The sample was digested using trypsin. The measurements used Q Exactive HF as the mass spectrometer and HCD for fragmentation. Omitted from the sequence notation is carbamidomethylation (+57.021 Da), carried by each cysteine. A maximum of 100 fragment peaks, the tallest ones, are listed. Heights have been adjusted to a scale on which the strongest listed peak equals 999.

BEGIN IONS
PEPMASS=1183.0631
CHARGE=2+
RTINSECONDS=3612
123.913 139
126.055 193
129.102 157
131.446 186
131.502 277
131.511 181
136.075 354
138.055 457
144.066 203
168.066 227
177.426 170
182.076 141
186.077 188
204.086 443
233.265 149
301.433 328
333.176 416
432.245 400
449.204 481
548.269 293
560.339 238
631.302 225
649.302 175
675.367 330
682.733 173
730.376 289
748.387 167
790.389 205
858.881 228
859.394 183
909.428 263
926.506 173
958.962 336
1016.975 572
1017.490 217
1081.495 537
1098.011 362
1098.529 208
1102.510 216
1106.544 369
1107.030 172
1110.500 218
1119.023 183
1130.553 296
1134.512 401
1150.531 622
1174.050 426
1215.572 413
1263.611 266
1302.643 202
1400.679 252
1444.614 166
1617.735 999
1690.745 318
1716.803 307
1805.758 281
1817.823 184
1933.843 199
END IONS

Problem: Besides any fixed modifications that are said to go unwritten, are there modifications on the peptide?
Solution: No, nothing to report.

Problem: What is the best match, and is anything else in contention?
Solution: GLYDVTVGCHLSCLDDKVEGK (confidence 99%)

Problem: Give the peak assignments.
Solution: y1-H2O at 129.102; immonium Y at 136.075; y3 at 333.176; y4 at 432.245; b4 at 449.204; b5 at 548.269; y5 at 560.339; b6-H2O at 631.302; y6 at 675.367; b7-H2O at 730.376; b7 at 748.387; y7 at 790.389; y16²⁺ at 909.428; y17²⁺ at 958.962; b18²⁺ at 1016.975; b19²⁺ at 1081.495; y19²⁺ at 1098.011; b10 at 1102.510; y10 at 1150.531; precursor-H2O²⁺ at 1174.050; b11 at 1215.572; y11 at 1263.611; y12 at 1400.679; b13-H2O at 1444.614; y14 at 1617.735; b15 at 1690.745; y15 at 1716.803; b16 at 1805.758; y16 at 1817.823; b17 at 1933.843